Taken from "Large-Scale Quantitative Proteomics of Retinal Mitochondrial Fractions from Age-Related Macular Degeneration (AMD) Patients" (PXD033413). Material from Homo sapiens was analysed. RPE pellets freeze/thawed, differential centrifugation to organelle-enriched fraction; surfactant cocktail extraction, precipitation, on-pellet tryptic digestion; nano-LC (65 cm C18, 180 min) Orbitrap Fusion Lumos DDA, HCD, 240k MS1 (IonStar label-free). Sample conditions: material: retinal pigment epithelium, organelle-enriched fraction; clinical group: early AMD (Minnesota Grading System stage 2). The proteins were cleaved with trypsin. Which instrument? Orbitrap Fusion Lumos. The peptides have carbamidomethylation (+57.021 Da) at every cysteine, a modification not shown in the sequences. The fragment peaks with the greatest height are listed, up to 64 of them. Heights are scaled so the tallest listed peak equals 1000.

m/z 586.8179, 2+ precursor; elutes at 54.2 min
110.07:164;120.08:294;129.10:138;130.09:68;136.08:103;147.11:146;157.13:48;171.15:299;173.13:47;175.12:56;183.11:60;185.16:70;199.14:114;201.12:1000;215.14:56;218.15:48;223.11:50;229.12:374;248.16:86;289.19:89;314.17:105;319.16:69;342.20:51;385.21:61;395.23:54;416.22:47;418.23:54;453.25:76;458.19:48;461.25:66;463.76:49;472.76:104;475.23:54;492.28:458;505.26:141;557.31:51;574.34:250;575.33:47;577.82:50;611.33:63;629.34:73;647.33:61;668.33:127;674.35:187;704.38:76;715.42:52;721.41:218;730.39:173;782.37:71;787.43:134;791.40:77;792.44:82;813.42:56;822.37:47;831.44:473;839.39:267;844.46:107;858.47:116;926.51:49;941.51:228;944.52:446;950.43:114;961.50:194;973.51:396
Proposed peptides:
1) DILTTHPFTK | 99%
PTMs: none; Elemental formula: C54H85N13O16; Theoretical neutral mass: 1171.6237 Da; Intensity explained: 50%; Bond coverage: 8 of 9; Protein match: Unconventional myosin-VIIa (MYO7A, Q13402); Measured neutral mass: 1171.621 Da; Residues the ladder does not order: D1-I2
Assignments: y1 = 147.11 | y2 = 248.16 | y3 = 395.23 | y4 = 492.28 | y5 = 629.34 | y6 = 730.39 | y7 = 831.44 | y7^2 = 416.22 | y8 = 944.52 | y8^2 = 472.76 | b2 = 229.12 | b3 = 342.20 | y1-H2O = 129.10 | y1-NH3 = 130.09 | y5-H2O = 611.33 | y7-H2O = 813.42 | y8-H2O = 926.51 | y8-H2O^2 = 463.76 | a2 = 201.12 | prec-H2O^2 = 577.82 | internal LT = 215.14 | internal LTTH = 453.25 | immonium H = 110.07 | immonium F = 120.08
Apparently also in the isolation window: KFNALFAQGNYSEAAK (3+), giving y2 = 218.15 | y3 = 289.19 | y4 = 418.23 | b4 = 461.25 | y5 = 505.26 | b5 = 574.34 | y6 = 668.33 | b6 = 721.41 | y7 = 782.37 | b7 = 792.44 | y8 = 839.39